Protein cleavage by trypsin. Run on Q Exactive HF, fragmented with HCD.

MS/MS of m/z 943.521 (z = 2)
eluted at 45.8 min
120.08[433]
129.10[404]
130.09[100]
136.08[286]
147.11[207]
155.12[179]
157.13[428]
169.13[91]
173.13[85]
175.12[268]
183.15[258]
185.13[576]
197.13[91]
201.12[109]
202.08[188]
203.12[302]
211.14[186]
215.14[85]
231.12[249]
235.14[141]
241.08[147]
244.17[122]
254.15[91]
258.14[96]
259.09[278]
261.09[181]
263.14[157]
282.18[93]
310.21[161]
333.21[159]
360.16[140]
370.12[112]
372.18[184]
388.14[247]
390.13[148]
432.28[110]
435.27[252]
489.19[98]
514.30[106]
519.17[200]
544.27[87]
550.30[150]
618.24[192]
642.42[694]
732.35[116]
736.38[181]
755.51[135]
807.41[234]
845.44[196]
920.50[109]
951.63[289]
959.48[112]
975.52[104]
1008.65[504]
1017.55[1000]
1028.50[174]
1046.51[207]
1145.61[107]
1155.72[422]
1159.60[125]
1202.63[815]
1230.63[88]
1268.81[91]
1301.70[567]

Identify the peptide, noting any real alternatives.
  VMEEEIFGPVLPIVSVK	very strong

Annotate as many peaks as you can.
Imm-F (120.08), y1-H2O (129.10), y1-NH3 (130.09), y1 (147.11), a2 (203.12), b2 (231.12), internal GPV (254.15), internal PVL (310.21), y3 (333.21), b3 (360.16), internal EEE-H2O (370.12), internal EEE (388.14), internal MEE (390.13), y4 (432.28), internal MEEE (519.17), b5 (618.24), y6 (642.42), y7 (755.51), y9 (951.63), y10 (1008.65), y11 (1155.72), y12 (1268.81)
Further peaks fit a co-eluting peptide: KQDATSTINSIASNVVGQPLAWDFIR (3+, m/z 944.49): y1 (175.12), y3 (435.27), b5 (544.27), y4 (550.30), y5 (736.38), y6 (807.41), b8 (845.44), y7 (920.50), b9 (959.48), y8 (1017.55), b10 (1046.51), y9 (1145.61), b11 (1159.60), y10 (1202.63), b12 (1230.63), y11 (1301.70)